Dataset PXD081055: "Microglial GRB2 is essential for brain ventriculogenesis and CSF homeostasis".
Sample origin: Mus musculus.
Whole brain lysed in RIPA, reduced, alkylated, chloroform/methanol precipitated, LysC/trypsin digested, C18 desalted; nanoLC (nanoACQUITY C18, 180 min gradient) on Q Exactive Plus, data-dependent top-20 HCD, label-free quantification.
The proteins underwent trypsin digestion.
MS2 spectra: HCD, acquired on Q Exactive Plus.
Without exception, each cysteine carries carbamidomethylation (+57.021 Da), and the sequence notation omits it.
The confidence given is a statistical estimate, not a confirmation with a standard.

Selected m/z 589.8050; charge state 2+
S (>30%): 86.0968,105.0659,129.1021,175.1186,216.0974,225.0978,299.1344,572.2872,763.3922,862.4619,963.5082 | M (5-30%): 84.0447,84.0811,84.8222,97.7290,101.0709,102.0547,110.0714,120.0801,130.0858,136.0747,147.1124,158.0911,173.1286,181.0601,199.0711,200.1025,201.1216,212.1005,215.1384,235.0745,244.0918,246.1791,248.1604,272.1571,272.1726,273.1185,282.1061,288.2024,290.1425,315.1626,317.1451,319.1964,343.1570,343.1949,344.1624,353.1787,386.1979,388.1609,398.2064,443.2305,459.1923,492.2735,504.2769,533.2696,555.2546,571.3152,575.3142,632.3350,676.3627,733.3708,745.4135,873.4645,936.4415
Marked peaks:
mz,ion
175.1186,y1
288.2024,y2
504.2769,y4
575.3142,y5
676.3627,y6
763.3922,y7
862.4619,y8
963.5082,y9
216.0974,b2
317.1451,b3
158.0911,y1-NH3
199.0711,b2-NH3
299.1344,b3-H2O
398.2064,b4-H2O
173.1286,internal-TV-CO
201.1216,internal-TV
84.0447,immonium E-H2O
86.0968,immonium L/I
101.0709,immonium Q
102.0547,immonium E
Candidate peptides:
1. SQTVSTASELR (99%)
Mods: none
Molecular formula: C47H83N15O20
Cleavages seen: 8 of 10
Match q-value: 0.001
From protein: Syndetin (Vps50, Q8CI71)
Position in protein: 767-777
Species: Mus musculus